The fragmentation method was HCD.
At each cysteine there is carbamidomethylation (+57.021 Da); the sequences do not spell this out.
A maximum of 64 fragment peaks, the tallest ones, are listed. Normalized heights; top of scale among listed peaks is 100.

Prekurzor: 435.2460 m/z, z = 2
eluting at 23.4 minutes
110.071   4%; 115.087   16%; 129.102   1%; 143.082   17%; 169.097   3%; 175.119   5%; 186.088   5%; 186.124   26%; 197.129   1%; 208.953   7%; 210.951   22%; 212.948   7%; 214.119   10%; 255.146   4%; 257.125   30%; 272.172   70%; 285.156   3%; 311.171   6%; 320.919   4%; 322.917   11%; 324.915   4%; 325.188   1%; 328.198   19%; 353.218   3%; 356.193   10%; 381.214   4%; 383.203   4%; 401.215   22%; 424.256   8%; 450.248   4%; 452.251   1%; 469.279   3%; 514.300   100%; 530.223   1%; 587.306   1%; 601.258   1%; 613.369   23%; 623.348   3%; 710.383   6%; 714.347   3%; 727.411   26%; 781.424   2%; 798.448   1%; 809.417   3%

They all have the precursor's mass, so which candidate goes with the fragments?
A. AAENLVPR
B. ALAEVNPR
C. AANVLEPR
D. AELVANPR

The answer is C, AANVLEPR. The b and y ion matches total 5 for A, 3 for B, 11 for C and 3 for D.

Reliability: confident, 99%
Marked peaks: {"y1": 175.119, "y2": 272.172, "y3": 401.215, "y4": 514.300, "y5": 613.369, "y6": 727.411, "y7": 798.448, "b2": 143.082, "b3": 257.125, "b4": 356.193, "b5": 469.279, "y2-NH3": 255.146, "y3-H2O": 383.203, "y6-NH3": 710.383, "y7-NH3": 781.424, "b5-NH3": 452.251, "a2": 115.087, "a4": 328.198, "internal AN": 186.088, "internal NV-CO": 186.124, "internal NV": 214.119, "internal ANV": 285.156}